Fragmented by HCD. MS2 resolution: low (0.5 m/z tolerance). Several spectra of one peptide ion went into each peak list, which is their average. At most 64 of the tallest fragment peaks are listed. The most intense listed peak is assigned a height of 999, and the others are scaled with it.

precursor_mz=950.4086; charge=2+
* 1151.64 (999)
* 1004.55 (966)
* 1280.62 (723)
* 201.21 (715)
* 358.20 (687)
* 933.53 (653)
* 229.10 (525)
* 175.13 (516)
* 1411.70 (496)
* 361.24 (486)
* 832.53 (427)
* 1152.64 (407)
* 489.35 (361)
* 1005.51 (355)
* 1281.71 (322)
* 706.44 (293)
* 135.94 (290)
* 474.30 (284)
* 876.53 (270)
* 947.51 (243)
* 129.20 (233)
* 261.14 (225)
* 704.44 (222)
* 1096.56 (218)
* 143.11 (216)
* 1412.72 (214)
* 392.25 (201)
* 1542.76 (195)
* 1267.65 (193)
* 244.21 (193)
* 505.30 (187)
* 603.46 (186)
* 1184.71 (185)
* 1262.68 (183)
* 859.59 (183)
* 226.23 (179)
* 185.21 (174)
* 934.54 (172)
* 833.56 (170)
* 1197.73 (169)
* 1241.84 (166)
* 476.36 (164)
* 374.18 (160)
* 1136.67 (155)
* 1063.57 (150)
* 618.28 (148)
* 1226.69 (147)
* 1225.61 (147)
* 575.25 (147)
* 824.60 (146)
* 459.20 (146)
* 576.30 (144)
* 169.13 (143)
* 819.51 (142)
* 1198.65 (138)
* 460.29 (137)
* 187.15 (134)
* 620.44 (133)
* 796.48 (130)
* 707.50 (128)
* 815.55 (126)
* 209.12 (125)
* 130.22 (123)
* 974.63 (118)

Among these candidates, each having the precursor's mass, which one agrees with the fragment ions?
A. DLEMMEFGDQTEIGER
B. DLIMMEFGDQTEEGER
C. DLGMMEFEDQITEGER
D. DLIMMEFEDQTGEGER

Pick A, DLEMMEFGDQTEIGER. Ion matches (b and y): 18 for A, 4 for B, 8 for C and 3 for D.

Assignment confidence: 99%
Annotated peaks: 175.13: y1 | 201.21: a2 | 229.10: b2 | 358.20: b3 | 361.24: y3 | 474.30: y4 | 489.35: b4 | 603.46: y5 | 620.44: b5 | 704.44: y6 | 706.44: y12 2+ | 815.55: y7-NH3 | 832.53: y7 | 833.56: y7 isotope | 947.51: y8 | 1004.55: y9 | 1005.51: y9 isotope | 1151.64: y10 | 1152.64: y10 isotope | 1262.68: y11-H2O | 1280.62: y11 | 1281.71: y11 isotope | 1411.70: y12 | 1412.72: y12 isotope | 1542.76: y13